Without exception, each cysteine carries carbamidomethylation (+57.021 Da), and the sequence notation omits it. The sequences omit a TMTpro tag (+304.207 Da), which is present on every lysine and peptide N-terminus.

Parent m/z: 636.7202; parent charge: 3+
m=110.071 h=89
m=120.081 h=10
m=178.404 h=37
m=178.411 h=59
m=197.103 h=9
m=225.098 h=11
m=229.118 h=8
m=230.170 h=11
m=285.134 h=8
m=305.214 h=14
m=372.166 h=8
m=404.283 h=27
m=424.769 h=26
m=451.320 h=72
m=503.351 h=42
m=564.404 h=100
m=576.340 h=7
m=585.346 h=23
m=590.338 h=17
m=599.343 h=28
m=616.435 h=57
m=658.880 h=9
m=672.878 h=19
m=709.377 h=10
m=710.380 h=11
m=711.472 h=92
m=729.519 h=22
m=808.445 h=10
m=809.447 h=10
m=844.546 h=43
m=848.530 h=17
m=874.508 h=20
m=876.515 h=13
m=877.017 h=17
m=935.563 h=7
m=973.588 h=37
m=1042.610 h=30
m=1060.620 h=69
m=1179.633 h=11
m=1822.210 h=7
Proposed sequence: VVIIDESHFLK
Reliability: very high
Modifications: only the fixed ones
Theoretical neutral mass: 1907.1377 Da
Precursor error: +0.5 ppm
Explained intensity: 78%
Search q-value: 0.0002
Protein match: SWI/SNF-related matrix-associated actin-dependent regulator of chromatin subfamily A-like protein 1 (SMARCAL1, Q9NZC9)
Species: Homo sapiens
Neutral mass: 1907.139 Da
Residues whose order the peaks leave open: none
Peak labels:
451.320  y1
564.404  y2
711.472  y3
848.530  y4
424.769  y4 2+
935.563  y5
1179.633  y7
404.283  b1
503.351  b2
616.435  b3
729.519  b4
844.546  b5
973.588  b6
1060.620  b7
599.343  b8 2+
672.878  b9 2+
1042.610  b7-H2O
590.338  b8-H2O 2+
197.103  internal SH-CO
225.098  internal SH
229.118  internal ID
285.134  internal HF
372.166  internal SHF
110.071  imm(H)
120.081  imm(F)
305.214  tag ion

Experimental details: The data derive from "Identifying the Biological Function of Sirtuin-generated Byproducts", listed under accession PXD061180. The sample was prepared from Homo sapiens. Proteins were digested with trypsin. Run on Orbitrap Fusion Lumos, fragmented with HCD.